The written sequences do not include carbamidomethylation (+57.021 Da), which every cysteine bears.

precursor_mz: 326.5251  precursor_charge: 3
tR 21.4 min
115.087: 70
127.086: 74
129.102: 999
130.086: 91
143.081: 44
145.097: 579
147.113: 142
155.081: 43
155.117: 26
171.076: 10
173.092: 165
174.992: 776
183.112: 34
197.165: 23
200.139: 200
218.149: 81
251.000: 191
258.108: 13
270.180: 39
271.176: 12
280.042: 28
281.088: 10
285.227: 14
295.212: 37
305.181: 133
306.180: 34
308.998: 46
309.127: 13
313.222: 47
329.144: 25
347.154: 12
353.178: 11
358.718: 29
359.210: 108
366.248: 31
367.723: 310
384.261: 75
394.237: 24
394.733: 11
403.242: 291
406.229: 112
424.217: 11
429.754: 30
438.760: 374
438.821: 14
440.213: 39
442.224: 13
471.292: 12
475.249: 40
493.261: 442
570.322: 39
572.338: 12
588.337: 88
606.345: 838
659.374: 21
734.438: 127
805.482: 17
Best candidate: TAAKLSTSAK (prob. 99%)
Theoretical neutral mass: 976.5553 Da
Intensity explained: 78%
Backbone bonds with an ion: 9 of 9
From protein: Ubiquitin-conjugating enzyme E2 E2 (UBE2E2, Q96LR5)
Residues: 49-58
Neutral mass: 976.553 Da
Peak assignments: 129.102 y1-H2O, 606.345 y6, 145.097 a2, 493.261 y5, 438.760 y9²⁺, 367.723 y7²⁺, 403.242 y8²⁺, 200.139 y2-H2O, 173.092 b2, 147.113 y1, 305.181 y3, 734.438 y7, 406.229 y4, 359.210 y7-NH3²⁺, 130.086 y1-NH3, 588.337 y6-H2O, 218.149 y2, 384.261 internal AAKL, 115.087 internal AA-CO, 313.222 internal AKL, 143.081 internal AA, 155.081 b2-H2O, 475.249 y5-H2O, 429.754 y9-H2O²⁺, 358.718 y7-H2O²⁺, 394.237 y8-H2O²⁺, 805.482 y8, 572.338 b6, 271.176 internal AAK, 347.154 internal STSA

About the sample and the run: This sample is of Homo sapiens origin. Cleavage enzyme: trypsin. How were the ions fragmented? By HCD.